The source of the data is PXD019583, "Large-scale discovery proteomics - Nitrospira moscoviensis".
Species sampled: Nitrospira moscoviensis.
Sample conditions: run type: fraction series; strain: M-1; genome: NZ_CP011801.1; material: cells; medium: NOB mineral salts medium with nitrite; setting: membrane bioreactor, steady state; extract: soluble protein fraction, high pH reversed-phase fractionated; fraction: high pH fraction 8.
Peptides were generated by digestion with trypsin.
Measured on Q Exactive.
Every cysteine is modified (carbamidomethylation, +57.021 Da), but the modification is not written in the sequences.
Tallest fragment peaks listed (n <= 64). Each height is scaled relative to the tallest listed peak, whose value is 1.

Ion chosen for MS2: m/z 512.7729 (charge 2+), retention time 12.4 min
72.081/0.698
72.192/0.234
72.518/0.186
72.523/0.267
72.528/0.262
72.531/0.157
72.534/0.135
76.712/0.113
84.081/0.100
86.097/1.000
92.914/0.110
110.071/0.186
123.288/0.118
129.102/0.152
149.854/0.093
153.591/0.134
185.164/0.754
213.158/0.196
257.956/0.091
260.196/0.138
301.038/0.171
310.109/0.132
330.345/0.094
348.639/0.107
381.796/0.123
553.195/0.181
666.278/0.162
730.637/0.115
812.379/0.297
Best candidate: VLDQGHDLK
Confidence in the match: 90%
Modified residues: none
Elemental formula: C44H73N13O15
Calculated monoisotopic mass: 1023.5349 Da
Precursor error: -3.6 ppm
Explained intensity: 54%
Bond coverage: 2 of 8
Peaks accounted for:
260.196  y2
812.379  y7
213.158  b2
129.102  y1-H2O
185.164  a2
72.081  Imm-V
84.081  Imm-K-NH3
86.097  Imm-L/I
110.071  Imm-H